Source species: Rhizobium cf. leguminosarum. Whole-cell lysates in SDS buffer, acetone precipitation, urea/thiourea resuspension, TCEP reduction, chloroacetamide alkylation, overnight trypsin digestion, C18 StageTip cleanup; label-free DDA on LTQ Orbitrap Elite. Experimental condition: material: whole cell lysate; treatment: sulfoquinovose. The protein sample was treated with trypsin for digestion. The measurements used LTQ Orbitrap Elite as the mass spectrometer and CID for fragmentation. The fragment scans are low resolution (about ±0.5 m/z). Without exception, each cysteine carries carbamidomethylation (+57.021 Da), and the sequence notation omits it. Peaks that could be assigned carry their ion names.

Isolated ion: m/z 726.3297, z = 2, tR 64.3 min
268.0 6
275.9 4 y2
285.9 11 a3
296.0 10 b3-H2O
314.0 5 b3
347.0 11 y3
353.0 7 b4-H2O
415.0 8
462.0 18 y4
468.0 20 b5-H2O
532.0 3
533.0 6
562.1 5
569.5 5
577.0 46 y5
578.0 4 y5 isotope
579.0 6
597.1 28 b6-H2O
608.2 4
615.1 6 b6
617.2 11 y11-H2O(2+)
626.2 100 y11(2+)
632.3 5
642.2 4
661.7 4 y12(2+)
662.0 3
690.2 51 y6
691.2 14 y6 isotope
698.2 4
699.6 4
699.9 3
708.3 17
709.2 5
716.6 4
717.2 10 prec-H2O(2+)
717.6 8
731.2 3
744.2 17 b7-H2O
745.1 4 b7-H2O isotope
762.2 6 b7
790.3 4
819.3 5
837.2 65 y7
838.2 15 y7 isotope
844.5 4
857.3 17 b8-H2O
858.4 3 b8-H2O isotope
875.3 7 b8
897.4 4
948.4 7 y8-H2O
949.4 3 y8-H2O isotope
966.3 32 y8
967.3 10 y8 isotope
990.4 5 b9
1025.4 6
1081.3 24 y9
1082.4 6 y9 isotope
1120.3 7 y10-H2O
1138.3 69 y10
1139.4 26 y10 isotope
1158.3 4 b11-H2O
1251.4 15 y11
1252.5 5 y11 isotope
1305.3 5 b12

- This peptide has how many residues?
  13 residues long.

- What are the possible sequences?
    EAIGDEFLDDAEK (near certain, 99%)

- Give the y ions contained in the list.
  y2, y3, y4, y5, y6, y7, y8, y9, y10, y11 and y12.

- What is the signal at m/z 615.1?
  m/z 615.1 represents b6, namely the first 6 residues (EAIGDE), charge 1+.

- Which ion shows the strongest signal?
  That's y11(2+) at m/z 626.2, in other words the last 11 residues (IGDEFLDDAEK), charge 2+.